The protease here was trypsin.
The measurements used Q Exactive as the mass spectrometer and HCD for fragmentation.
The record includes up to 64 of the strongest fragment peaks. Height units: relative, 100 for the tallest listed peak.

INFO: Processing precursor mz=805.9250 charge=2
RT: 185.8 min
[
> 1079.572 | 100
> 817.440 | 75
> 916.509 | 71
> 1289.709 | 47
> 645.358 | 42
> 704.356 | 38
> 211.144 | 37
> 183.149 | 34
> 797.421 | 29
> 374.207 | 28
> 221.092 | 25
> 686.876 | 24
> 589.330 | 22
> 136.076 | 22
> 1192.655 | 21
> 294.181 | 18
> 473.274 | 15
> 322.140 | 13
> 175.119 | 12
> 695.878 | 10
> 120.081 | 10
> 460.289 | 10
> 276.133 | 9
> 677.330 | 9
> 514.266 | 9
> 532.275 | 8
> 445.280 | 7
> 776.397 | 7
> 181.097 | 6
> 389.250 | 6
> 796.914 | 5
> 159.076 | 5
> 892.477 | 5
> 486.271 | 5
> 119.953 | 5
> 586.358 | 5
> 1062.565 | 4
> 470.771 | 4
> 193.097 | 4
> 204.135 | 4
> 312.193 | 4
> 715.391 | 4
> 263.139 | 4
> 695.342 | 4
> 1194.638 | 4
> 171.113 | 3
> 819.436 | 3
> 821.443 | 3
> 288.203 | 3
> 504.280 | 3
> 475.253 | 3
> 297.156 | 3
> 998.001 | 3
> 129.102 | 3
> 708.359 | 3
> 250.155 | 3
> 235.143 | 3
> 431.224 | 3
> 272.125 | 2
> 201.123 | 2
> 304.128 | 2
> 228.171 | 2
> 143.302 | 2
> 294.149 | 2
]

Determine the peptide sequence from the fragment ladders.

Given a precursor m/z of 805.9250 and a charge of 2+, the neutral mass equals 1609.835 Da.

y ladder from the C-terminus, baseline water + proton = 19.018:
y1 175.119: +156.101 = R
y2 288.203: +113.084 = L/I
y3 389.250: +101.047 = T
y4 460.289: +71.039 = A
y5 589.330: +129.041 = E
y6 704.356: +115.026 = D
y7 817.440: +113.084 = L/I
y8 916.509: +99.069 = V
y9 1079.572: +163.063 = Y
y10 1192.655: +113.083 = L/I
y11 1289.709: +97.054 = P
Remainder from the last y ion to MH+: 321.13 = a gap of unknown composition

Beginning at a proton (1.007), read the b ions from the N-terminus:
b2 221.092: +220.085 = maybe G + Y; order not shown
b3 322.140: +101.048 = T
b5 532.275: +210.135 = maybe L/I + P; order not shown
b6 695.342: +163.067 = Y

Putting the steps together: [220.085]TPLYVLDEATLR. This is not a full sequence. Mass does not tell L from I, so L stands for either.

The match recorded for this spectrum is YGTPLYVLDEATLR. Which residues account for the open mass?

YG weighs 220.085, for the gap of 220.085.
Peptide mass: 1609.835 Da (calculated).

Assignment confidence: 99%
Interpreted peaks: y_1 = 175.12; y_2 = 288.20; y_3 = 389.25; y_4 = 460.29; y_5 = 589.33; y_6 = 704.36; y_7 = 817.44; y_8 = 916.51; y_9 = 1079.57; y_10 = 1192.66; y_11 = 1289.71; y_11++ = 645.36; y_12++ = 695.88; b_2 = 221.09; b_3 = 322.14; b_5 = 532.28; b_6 = 695.34; y_12-H2O++ = 686.88; y_13-H2O++ = 715.39; b_3-H2O = 304.13; b_5-H2O = 514.27; b_6-H2O = 677.33; b_7-H2O = 776.40; a_2 = 193.10; a_5 = 504.28; prec-H2O++ = 796.91; internal-GT = 159.08; internal-PL-CO = 183.15; internal-PL = 211.14; internal-YV-CO = 235.14; internal-YV = 263.14; internal-TPL-H2O = 294.18; internal-TPL = 312.19; internal-PLY = 374.21; internal-PLYV = 473.27; internal-TPLY = 475.25; internal-PLYVL = 586.36; imm(Y) = 136.08